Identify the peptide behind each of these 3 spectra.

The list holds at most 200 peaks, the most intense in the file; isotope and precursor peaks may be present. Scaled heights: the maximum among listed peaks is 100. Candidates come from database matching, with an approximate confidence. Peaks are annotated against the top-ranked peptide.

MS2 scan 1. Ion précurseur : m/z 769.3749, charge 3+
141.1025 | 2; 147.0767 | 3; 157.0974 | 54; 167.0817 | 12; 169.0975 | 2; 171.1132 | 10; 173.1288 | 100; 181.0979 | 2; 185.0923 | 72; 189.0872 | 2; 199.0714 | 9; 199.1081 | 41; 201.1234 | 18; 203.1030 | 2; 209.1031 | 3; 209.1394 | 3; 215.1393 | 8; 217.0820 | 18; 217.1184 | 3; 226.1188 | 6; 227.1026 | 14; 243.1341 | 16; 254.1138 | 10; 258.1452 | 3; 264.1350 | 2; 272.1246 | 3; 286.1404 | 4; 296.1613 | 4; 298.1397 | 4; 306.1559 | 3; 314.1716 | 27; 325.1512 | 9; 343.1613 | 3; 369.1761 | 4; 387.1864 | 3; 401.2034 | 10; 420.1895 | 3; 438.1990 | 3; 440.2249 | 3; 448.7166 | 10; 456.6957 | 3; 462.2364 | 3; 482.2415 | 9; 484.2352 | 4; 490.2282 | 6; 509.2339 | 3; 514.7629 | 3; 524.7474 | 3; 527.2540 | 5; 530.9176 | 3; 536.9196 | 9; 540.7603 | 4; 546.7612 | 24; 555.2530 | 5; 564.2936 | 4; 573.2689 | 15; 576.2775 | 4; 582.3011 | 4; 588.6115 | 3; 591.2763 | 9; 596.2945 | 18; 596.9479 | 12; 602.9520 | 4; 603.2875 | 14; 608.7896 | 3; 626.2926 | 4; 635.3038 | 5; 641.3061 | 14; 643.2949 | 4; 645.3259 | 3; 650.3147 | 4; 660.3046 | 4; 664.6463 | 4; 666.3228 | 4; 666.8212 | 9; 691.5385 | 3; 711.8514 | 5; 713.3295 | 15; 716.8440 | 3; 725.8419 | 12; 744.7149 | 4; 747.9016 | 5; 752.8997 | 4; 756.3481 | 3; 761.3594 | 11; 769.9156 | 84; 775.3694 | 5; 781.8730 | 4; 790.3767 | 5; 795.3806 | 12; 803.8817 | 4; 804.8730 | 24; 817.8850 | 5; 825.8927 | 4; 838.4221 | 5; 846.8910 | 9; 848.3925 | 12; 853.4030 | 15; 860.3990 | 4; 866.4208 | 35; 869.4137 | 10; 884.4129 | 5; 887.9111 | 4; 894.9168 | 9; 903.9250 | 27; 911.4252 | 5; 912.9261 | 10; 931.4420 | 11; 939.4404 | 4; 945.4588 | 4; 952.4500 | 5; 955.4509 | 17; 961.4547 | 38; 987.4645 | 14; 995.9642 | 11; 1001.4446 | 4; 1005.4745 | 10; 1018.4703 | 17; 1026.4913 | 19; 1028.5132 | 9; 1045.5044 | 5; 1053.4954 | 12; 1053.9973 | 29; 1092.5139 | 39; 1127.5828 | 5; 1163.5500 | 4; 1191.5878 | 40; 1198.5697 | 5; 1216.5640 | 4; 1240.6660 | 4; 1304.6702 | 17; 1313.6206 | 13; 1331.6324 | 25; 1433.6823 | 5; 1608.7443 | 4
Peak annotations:
y2 +TP	217.12
y3 +P	314.17
y4 +S	401.20
y9	884.41
y10 +A	955.45
y11 +A	1026.49
y12 +H	1163.55
y14 +PA	1331.63
y14^2+	666.32
y15^2+ +T	716.84
y16^2+ +F	790.38
y17^2+ +A	825.89
y18^2+ +S	869.41
y19^2+ +S	912.93
y20^2+ +P	961.45
y22^2+ +PS	1053.50
b2 +SI	201.12
b15^2+	711.85
b22^2+	1045.50
y2-18	199.11
y3-18	296.16
y12-18^2+	573.27
y13-18	1216.56
y13-18^2+	608.79
y14-18	1313.62
y18-18^2+	860.40
y19-18^2+	903.93
y20-18^2+	952.45
y21-18^2+	995.96
a2	173.13
internal SPS-18	254.11
internal SPS	272.12
internal SPT	286.14
internal PAH	306.16
internal PSSA	343.16
internal PSPS	369.18
internal PSSAF	490.23
internal PSSAFT	591.28
y22^2+ M+1	1054.00
Peptide: SIPSPSSAFTPAHAATSSHASPTP
How sure: 0.99
Formula: C100H152N28O35; Mass error: +2.3 ppm; Bonds covered: 15 of 23; Measured neutral mass: 2305.103 Da

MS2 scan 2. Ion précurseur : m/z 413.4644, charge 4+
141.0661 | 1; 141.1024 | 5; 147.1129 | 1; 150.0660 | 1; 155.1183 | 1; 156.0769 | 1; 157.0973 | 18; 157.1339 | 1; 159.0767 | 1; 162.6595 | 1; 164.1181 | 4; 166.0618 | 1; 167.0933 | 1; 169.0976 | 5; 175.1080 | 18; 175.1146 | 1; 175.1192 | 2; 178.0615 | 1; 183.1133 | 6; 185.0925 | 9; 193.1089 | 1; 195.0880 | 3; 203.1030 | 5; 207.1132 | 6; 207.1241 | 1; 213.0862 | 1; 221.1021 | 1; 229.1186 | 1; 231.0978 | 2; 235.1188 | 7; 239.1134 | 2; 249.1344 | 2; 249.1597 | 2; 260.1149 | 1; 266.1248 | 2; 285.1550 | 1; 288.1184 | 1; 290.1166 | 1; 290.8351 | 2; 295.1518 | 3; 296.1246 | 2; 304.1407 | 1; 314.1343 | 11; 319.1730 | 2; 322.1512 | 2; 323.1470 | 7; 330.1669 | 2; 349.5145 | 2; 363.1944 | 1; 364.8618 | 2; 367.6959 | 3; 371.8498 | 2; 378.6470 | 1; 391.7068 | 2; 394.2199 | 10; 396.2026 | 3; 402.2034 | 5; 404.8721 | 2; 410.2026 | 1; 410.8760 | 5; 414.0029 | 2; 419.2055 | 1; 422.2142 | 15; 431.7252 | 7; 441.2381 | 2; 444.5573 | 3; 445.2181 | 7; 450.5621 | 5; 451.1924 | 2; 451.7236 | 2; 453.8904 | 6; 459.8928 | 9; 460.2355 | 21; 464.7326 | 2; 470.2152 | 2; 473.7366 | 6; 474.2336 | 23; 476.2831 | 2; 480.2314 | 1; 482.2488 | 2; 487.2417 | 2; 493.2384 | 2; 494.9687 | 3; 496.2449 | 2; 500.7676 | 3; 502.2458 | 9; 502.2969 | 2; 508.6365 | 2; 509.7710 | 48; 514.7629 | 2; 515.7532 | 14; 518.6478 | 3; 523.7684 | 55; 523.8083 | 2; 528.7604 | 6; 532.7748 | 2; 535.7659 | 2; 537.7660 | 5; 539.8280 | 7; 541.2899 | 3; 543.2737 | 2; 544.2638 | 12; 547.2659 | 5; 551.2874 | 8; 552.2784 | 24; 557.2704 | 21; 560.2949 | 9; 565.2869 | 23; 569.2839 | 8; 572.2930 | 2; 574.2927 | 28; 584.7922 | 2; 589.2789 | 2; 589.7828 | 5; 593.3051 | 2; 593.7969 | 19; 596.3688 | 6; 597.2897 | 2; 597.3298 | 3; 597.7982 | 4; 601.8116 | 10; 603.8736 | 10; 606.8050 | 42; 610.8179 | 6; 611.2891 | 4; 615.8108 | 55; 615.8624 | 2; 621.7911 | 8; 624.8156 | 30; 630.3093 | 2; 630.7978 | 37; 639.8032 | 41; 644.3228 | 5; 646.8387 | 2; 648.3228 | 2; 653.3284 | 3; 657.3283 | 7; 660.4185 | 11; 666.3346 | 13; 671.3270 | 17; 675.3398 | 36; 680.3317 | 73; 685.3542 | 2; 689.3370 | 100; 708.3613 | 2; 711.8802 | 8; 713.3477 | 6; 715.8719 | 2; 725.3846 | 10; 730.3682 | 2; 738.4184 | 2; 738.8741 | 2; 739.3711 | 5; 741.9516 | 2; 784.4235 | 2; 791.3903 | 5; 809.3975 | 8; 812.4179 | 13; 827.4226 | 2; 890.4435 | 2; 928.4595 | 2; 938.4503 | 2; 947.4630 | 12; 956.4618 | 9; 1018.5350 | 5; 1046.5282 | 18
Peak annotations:
y2 +VG	175.11
b2 +VG	157.10
b4 +AG	285.16
b5 +H	422.21
b6 +F	569.28
b7 +R	725.38
b7^2+	363.19
b8 +S	812.42
b10 +PH	1046.53
b10^2+	523.77
b10^3+	349.51
b11^2+ +T	574.29
b12^2+ +T	624.82
b13^2+ +E	689.34
b13^3+	459.89
b14^2+ +V	738.87
y10-18^2+	532.77
y11-17^2+	606.81
y12-17^2+	675.34
b7-17	708.36
b10-18^2+	514.76
b11-18^2+	565.29
b12-18^2+	615.81
b13-18^2+	680.33
a5	394.22
a6	541.29
a8	784.42
a10	1018.54
internal GH-28	167.09
internal SP	185.09
internal GH	195.09
internal TT	203.10
internal PH-28	207.12
internal TE-18	213.09
internal HT-18	221.10
internal EV	229.12
internal TE	231.10
internal PH	235.12
internal HT	239.11
internal AGH	266.12
internal SPH-18	304.14
internal SPH	322.15
internal GAGH	323.15
internal TEV	330.17
internal HFR	441.24
Peptide: VGAGHFRSPHTTEVVG
How sure: 0.99
Formula: C72H111N23O22; Mass error: +0.7 ppm; Bonds covered: 11 of 15; Measured neutral mass: 1649.828 Da

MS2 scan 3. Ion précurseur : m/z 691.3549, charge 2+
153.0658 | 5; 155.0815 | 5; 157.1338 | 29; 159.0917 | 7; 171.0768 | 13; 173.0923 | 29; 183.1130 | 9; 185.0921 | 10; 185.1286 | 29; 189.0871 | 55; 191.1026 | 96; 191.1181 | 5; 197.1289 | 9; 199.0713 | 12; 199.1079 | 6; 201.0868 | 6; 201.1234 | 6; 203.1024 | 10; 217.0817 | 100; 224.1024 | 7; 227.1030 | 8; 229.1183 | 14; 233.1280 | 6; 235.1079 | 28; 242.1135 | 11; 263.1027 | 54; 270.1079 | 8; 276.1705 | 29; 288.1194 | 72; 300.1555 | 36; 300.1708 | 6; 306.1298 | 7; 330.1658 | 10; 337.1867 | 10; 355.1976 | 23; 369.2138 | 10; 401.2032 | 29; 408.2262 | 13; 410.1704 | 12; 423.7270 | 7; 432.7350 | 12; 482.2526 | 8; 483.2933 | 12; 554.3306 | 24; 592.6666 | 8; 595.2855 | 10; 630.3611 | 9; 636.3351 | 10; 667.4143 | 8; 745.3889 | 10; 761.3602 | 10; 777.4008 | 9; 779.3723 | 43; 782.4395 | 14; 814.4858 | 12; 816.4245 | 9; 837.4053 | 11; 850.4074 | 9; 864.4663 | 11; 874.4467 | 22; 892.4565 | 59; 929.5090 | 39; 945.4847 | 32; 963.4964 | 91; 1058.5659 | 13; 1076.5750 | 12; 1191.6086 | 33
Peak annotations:
y2 +TA	191.10
y3 +D	306.13
b2 +FD	263.10
b3 +F	410.17
b5 +KG	595.29
b7 +PS	779.37
b8 +I	892.46
b9 +A	963.50
b9^2+	482.25
b10 +L	1076.58
b11 +D	1191.61
y2-18	173.09
y3-18	288.12
y4-18	401.20
b7-18	761.36
b8-18	874.45
b9-18	945.48
b10-18	1058.57
a2	235.11
a8	864.47
internal GP	155.08
internal IA-28	157.13
internal SI-18	183.11
internal PS	185.09
internal IA	185.13
internal DT-28	189.09
internal DT-18	199.07
internal SI	201.12
internal DT	217.08
internal GPS-18	224.10
internal LD	229.12
internal GPS	242.11
internal FK	276.17
internal ALD	300.16
internal LDT	330.17
internal GPSI	355.20
internal PSIA	369.21
Peptide: FDFKGPSIALDTA
How sure: 0.99
Formula: C64H96N14O20; Mass error: +2.0 ppm; Bonds covered: 8 of 12; Measured neutral mass: 1380.695 Da

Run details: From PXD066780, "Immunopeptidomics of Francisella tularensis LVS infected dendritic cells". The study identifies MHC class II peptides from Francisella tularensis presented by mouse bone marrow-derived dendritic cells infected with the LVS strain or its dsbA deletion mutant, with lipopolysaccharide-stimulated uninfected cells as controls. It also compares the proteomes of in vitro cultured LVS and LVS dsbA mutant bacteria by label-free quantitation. Keep in mind that nobody digested this sample with a protease before measuring it. Mass spectrometer: Q Exactive.